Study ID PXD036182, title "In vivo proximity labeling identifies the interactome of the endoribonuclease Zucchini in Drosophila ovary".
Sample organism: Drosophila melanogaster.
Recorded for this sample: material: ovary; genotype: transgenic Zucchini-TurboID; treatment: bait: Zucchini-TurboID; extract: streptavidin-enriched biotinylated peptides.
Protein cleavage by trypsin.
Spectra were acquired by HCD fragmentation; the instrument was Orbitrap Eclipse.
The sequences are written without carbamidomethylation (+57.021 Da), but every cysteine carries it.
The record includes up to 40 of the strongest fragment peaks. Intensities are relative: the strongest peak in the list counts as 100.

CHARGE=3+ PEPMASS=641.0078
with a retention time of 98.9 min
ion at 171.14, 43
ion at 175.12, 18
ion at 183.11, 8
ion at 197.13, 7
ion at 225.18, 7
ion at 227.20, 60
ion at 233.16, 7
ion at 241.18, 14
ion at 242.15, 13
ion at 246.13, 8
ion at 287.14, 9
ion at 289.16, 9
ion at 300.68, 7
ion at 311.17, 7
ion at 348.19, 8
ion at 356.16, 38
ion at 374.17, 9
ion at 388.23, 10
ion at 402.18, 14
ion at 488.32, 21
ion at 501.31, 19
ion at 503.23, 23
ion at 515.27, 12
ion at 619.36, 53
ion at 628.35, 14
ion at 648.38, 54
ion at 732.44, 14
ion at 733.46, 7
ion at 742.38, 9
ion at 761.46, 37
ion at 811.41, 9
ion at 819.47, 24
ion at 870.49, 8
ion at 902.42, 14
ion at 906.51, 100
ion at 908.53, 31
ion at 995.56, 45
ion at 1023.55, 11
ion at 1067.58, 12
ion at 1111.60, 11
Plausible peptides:
- LQCIINCISSIMSLLR: very high
Chemical formula: C81H145N23O24S3
Monoisotopic mass: 1919.9995 Da
Bonds covered: 12 of 15
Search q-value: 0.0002
Organism: Drosophila melanogaster
Observed mass: 1920.002 Da
Order not shown by the fragments: L1-Q2, S13-L15
Assignments:
y1 175.12
y4 488.32
y5 619.36
y6 732.44
y7 819.47
y8 906.51
b2 242.15
b3 402.18
b4 515.27
b5 628.35
b6 742.38
b7 902.42